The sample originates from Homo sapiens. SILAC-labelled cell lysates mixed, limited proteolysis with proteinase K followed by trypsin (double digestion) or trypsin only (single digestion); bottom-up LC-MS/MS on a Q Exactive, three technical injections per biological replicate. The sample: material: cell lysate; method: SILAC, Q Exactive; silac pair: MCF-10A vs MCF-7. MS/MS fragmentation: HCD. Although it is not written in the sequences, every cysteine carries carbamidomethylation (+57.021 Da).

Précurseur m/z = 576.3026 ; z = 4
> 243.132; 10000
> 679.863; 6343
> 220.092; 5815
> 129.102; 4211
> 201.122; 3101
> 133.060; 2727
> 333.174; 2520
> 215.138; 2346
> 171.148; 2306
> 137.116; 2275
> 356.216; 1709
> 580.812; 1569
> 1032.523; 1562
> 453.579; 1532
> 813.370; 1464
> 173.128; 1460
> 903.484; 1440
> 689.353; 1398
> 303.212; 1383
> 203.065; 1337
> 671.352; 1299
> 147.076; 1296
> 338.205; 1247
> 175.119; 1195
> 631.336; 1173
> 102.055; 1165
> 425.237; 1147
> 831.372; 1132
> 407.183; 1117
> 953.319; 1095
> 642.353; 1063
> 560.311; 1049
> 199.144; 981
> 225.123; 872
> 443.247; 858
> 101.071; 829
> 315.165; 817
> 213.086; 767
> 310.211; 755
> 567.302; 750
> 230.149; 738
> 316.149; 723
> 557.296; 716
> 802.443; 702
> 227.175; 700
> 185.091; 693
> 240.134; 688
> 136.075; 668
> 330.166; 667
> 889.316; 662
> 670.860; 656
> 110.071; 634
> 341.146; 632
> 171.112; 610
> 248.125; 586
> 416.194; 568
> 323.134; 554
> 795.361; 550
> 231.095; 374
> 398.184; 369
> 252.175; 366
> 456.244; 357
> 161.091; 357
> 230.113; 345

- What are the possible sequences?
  {"ETQEKNTLPTKETIEQEKR": "99%"}

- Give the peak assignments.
  679.863 y11++, 580.812 y9++, 1032.523 y8, 453.579 y11+++, 813.370 b7-H2O, 903.484 y7, 689.353 y5, 303.212 y2, 671.352 y5-H2O, 175.119 y1, 631.336 y10++, 102.055 a1, 831.372 b7, 407.183 b7-H2O++, 560.311 y4, 443.247 y7-H2O++, 101.071 immonium Q, 213.086 b2-H2O, 802.443 y6, 670.860 y11-H2O++, 341.146 b3-H2O, 416.194 b7++, 231.095 b2, 456.244 PTKE internal

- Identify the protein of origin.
  Thymosin beta-10 (TMSB10, P63313), residues 22 to 40.

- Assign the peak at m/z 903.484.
  For m/z 903.484, the assignment is y7: the last 7 residues (TIEQEKR), charge 1+.

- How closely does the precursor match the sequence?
  Theoretical m/z 576.3026; mass error 0.0 ppm.

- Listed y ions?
  y1, y2, y4, y5, y6, y7, y8, y9, y10 and y11.